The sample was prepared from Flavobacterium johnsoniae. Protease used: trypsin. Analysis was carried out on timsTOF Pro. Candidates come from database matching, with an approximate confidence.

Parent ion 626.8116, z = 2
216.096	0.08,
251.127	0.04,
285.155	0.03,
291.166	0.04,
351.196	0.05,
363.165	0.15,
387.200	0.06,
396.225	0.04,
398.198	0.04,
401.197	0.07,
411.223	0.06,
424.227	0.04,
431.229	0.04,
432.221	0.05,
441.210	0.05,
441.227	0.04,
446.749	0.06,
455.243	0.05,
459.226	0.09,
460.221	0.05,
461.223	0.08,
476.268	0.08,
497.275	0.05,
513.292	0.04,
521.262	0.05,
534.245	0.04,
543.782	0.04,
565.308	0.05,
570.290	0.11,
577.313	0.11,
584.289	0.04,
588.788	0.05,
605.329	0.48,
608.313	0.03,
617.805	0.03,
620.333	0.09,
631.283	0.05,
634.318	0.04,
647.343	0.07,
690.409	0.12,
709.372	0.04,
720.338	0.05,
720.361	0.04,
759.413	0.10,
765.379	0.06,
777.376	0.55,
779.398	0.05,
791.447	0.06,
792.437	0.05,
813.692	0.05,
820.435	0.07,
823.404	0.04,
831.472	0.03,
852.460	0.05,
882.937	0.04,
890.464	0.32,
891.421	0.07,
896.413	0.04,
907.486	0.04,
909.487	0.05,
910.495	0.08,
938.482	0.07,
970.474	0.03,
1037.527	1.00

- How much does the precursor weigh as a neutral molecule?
  It comes to 1251.609 Da, via (m/z − 1.00728) × 2.

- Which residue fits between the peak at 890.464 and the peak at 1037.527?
  Difference 147.063, in line with phenylalanine (F) (residue mass 147.068).

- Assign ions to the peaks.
  b2 216.096; b3 363.165; b4-NH3 459.226; y5 605.329; precursor-H2O++ 617.805; y6 720.361; y7 777.376; y8 890.464; y9 1037.527

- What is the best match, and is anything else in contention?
  SQFLGDPDFVK (99%)

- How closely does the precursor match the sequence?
  Theoretical m/z = 626.8141, thus error = -3.9 ppm.

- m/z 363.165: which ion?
  That peak, m/z 363.165, is b3: the first 3 residues (SQF), charge 1+.

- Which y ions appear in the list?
  y5, y6, y7, y8 and y9.